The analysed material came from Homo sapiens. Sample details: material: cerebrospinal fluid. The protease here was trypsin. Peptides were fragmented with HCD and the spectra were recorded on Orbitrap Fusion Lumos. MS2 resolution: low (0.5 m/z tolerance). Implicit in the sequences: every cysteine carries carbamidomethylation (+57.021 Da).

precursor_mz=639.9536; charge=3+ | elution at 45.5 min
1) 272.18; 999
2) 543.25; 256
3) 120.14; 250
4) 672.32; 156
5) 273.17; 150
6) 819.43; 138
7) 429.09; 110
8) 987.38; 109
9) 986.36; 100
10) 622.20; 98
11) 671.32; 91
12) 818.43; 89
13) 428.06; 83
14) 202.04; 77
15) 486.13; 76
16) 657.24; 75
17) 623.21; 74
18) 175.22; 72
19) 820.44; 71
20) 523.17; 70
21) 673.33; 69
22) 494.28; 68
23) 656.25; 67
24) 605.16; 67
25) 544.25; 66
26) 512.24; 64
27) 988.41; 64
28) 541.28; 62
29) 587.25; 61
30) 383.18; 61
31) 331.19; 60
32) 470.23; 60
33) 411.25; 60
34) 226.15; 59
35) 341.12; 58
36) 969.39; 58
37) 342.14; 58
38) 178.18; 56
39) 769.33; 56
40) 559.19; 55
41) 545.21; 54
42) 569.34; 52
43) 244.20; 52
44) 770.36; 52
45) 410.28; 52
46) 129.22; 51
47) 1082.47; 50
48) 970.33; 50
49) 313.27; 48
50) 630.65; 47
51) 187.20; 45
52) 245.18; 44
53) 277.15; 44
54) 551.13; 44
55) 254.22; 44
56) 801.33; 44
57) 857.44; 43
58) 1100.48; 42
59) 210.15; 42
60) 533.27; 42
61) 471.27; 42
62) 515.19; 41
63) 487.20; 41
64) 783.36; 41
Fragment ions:
120.14 immonium F
175.22 y1
202.04 b2
272.18 y2
331.19 b3
428.06 b4
429.09 b8²⁺
543.25 y5
544.25 y5 isotope
671.32 b6
672.32 y6
673.33 y6 isotope
819.43 y7
820.44 y7 isotope
857.44 b8
986.36 b9
Match: NSEPQDEGELFQ[Deamidated]GVDPR
Match probability: 85%
Next best: NSEPQ[Deamidated]DEGELFQGVDPR, 10%
These differ only in where the modification sits.
Mods: deamidation on Q12
Molecular formula: C80H120N22O33
Calculated mass: 1916.8388 Da
Matched intensity: 48%
Backbone bonds with an ion: 11 of 16
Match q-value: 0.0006
Organism: Homo sapiens
Order not shown by the fragments: N1-S2, Q5-D6, E7-G8, G13-D15